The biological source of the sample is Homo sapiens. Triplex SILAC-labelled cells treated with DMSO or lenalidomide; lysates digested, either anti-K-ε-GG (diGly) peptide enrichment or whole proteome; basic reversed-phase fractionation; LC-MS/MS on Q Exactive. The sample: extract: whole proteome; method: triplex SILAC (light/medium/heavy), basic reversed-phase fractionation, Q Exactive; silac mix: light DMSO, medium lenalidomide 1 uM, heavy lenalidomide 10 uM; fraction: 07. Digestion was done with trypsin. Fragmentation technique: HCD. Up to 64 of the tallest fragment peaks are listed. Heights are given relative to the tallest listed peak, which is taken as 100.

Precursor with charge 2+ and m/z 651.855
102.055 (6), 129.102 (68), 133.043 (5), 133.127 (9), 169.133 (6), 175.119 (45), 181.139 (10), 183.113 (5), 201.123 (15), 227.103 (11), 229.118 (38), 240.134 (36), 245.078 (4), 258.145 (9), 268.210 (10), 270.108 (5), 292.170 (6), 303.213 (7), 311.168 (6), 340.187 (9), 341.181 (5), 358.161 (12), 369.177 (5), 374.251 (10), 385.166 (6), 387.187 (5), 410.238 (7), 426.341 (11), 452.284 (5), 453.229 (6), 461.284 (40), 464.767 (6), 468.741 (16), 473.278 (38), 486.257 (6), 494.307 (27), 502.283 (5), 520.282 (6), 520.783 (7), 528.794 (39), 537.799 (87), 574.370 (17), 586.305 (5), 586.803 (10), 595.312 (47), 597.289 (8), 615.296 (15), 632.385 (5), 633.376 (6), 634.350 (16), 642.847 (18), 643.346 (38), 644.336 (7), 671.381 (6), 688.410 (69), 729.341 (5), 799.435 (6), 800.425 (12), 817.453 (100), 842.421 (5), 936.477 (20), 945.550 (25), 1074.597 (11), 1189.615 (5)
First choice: LDEKENLSAKR [near certain]
Modified residues: none | Calculated monoisotopic mass: 1301.6939 Da | Intensity explained: 73% | Backbone bonds with an ion: 10 of 10 | Source protein: SUMO-activating enzyme subunit 2 (UBA2, Q9UBT2) | Location: 614-624 | Order not shown by the fragments: none
Peak identities:
102.055: E immonium
175.119: y1
201.123: a2
229.118: b2
240.134: int(EK-18)
245.078: int(DE)
258.145: int(EK)
303.213: y2
358.161: b3
369.177: int(EKE-18)
374.251: y3
387.187: int(EKE)
461.284: y4
464.767: y8-17^2
473.278: y8^2
486.257: b4
528.794: y9-18^2
537.799: y9^2
574.370: y5
586.305: y10-18^2
586.803: y10-17^2
595.312: y10^2
597.289: b5-18
615.296: b5
642.847: precursor-18^2
643.346: precursor-17^2
671.381: y6-17
688.410: y6
729.341: b6
799.435: y7-18
800.425: y7-17
817.453: y7
842.421: b7
945.550: y8
1074.597: y9
1189.615: y10